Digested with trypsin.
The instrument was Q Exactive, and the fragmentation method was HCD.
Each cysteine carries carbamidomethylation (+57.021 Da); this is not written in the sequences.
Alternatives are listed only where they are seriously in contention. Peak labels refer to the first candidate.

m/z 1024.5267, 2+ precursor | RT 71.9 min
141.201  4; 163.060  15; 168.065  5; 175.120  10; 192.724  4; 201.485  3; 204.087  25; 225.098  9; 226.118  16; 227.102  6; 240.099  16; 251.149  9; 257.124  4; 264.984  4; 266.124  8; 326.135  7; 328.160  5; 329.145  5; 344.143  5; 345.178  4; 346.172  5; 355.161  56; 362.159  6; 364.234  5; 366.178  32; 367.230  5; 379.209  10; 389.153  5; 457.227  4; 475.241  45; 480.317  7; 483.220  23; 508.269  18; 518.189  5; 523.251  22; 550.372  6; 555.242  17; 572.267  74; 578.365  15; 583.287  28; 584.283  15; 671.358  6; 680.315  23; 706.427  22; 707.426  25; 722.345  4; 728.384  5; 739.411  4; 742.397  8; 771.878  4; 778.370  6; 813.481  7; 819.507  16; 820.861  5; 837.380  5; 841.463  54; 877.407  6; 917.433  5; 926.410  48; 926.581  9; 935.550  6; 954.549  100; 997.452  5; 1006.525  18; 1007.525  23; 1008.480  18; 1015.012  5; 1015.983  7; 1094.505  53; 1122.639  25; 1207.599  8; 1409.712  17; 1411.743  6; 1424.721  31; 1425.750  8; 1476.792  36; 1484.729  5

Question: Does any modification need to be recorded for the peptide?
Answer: No, nothing to report.

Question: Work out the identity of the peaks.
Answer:
346.172 y3 +QQA
572.267 y5 +PE
926.410 y8 +PQE
997.452 y9 +A
1094.505 y10 +P
1207.599 y11 +I
225.098 b2 +HS
362.159 b3 +H
475.241 b4 +L
671.358 b6 +PV
742.397 b7 +A
841.463 b8 +V
954.549 b9 +I
1122.639 b11 +PA
1476.792 b14 +PQE
328.160 y3-18
329.145 y3-17
555.242 y5-17
344.143 b3-18
457.227 b4-18
226.118 int PQ
227.102 int EP
251.149 int HL
257.124 int QQ
355.161 int PQE
367.230 int PVAV
480.317 int PVAVI
483.220 int PEQQ
523.251 int PAPQE

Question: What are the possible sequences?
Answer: {"HSHLPVAVIPAPQEPEQQA": "firm"}